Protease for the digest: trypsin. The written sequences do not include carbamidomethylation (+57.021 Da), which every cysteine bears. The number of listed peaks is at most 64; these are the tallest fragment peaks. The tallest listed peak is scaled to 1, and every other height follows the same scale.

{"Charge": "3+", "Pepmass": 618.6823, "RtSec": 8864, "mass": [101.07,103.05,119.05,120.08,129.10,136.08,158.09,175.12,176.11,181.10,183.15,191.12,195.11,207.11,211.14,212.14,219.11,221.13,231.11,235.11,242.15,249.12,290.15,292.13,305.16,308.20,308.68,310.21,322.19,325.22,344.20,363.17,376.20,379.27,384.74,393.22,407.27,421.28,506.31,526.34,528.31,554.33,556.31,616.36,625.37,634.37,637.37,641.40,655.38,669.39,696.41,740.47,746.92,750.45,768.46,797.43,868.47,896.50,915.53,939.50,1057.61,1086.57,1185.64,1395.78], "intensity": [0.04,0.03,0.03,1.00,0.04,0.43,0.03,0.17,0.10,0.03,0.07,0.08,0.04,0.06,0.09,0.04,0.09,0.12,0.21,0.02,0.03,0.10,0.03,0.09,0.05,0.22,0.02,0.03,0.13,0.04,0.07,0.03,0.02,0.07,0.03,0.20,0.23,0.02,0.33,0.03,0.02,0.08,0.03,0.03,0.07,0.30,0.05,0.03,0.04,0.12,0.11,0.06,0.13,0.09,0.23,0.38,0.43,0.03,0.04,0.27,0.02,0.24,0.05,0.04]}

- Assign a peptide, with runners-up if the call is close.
  FTLPPLVFAAYQLAFR
Est. probability: 99%
Runners-up: -

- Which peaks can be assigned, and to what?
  {"immonium Q": 101.07, "immonium F": 120.08, "immonium Y": 136.08, "y1-NH3+": 158.09, "y1+": 175.12, "internal LP-CO": 183.15, "internal FA-CO": 191.12, "internal PP": 195.11, "internal AY-CO": 207.11, "internal LP": 211.14, "internal FA": 219.11, "a2+": 221.13, "b2-H2O+": 231.11, "internal AY": 235.11, "internal QL": 242.15, "b2+": 249.12, "internal FAA": 290.15, "internal YQ": 292.13, "y2-NH3+": 305.16, "internal LPP": 308.20, "internal PLV": 310.21, "y2+": 322.19, "b3-H2O+": 344.20, "internal AYQ": 363.17, "y3-NH3+": 376.20, "y3+": 393.22, "internal PPLV": 407.27, "internal LPPL": 421.28, "y4+": 506.31, "internal PPLVF": 554.33, "b5+": 556.31, "internal PPLVFA": 625.37, "y5+": 634.37, "a6+": 641.40, "b6+": 669.39, "a7+": 740.47, "y13++": 746.92, "b7-H2O+": 750.45, "b7+": 768.46, "y6+": 797.43, "y7+": 868.47, "b8+": 915.53, "y8+": 939.50, "b10+": 1057.61, "y9+": 1086.57, "y10+": 1185.64, "y12+": 1395.78}

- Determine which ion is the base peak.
  You are looking at immonium F at m/z 120.08, which corresponds to the immonium ion of phenylalanine.

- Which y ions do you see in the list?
  y1, y2, y3, y4, y5, y6, y7, y8, y9, y10, y12 and y13.

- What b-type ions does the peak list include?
  b2, b5, b6, b7, b8 and b10.